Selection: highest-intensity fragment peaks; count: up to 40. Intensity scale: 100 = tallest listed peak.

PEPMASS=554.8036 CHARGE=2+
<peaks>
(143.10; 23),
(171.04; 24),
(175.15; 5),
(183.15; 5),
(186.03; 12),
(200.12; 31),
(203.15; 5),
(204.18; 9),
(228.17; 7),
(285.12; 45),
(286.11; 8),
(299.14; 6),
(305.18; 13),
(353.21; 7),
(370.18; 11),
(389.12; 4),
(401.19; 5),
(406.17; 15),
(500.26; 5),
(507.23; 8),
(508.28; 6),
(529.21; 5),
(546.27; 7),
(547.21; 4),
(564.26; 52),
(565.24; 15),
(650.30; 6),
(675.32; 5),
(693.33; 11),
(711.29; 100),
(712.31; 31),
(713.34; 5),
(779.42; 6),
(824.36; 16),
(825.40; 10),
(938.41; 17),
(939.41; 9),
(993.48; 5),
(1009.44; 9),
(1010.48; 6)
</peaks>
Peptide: VANIFGTTTGK 0.99
Calculated monoisotopic mass: 1107.5924 Da | Precursor error: +0.2 ppm | Matched intensity: 78% | Bonds covered: 9 of 10 | Protein: Beta-ketoacyl synthase (Tery_3819, Q10Y11) | Residues the ladder does not order: G10-K11
Fragment assignments: 711.29: y7 | 564.26: y6 | 285.12: b3 | 712.31: y7 iso1 | 171.04: b2 | 143.10: a2 | 938.41: y9 | 824.36: y8 | 565.24: y6 iso1 | 406.17: y4 | 305.18: y3 | 186.03: y2-H2O | 370.18: a4 | 693.33: y7-H2O | 825.40: y8 iso1 | 204.18: y2 | 1009.44: y10 | 939.41: y9 iso1 | 507.23: y5 | 1010.48: y10 iso1 | 675.32: a7 | 389.12: y4-NH3

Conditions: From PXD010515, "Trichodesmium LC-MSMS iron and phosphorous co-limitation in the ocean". The biological source of the sample is Trichodesmium erythraeum IMS101. Sample details: strain: IMS101. For digestion, trypsin was used. Instrument = Orbitrap Fusion. MS2 resolution: low (0.5 m/z tolerance).